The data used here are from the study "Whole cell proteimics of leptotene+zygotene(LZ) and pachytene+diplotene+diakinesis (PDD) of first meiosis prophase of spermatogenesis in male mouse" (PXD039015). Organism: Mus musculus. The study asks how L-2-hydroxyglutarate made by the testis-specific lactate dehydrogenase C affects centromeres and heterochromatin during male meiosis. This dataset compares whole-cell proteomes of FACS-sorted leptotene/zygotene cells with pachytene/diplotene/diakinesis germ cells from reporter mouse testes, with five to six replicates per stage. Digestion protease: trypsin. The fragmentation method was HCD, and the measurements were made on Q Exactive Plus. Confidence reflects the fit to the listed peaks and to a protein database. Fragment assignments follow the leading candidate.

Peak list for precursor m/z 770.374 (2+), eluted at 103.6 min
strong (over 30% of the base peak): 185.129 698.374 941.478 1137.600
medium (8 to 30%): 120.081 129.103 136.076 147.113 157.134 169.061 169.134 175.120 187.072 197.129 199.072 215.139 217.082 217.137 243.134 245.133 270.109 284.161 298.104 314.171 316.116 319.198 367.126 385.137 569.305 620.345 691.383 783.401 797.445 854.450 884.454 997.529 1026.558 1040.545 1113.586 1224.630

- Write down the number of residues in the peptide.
  Number of residues: 15.

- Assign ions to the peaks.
  147.113 = y1+ +K, 319.198 = y3+ +AT, 620.345 = y6+ +GML, 691.383 = y7+ +A, 854.450 = y8+ +Y, 941.478 = y9+ +S, 1040.545 = y10+ +V, 1137.600 = y11+ +P, 569.305 = y11++, 1224.630 = y12+ +S, 187.072 = b2+ +EG, 316.116 = b3+ +E, 129.103 = y1-H2O+, 169.061 = b2-H2O+, 298.104 = b3-H2O+, 385.137 = b4-H2O+, 157.134 = int(LA-CO), 169.134 = int(PV-CO), 185.129 = int(LA), 197.129 = int(PV), 199.072 = int(ES-H2O), 217.082 = int(ES), 217.137 = int(ML-CO), 245.133 = int(ML), 284.161 = int(SPV), 136.076 = imm. Y

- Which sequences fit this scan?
  #1 EGESPVSYAGMLATK 0.99

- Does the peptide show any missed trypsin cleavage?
  There are none.

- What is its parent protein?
  Thioredoxin domain-containing protein 16 (Txndc16, Q7TN22), residues 473 to 487.

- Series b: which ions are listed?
  b2 and b3.

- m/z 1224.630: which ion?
  mz=1224.630; ion=y12+; description=the last 12 residues (SPVSYAGMLATK), charge 1+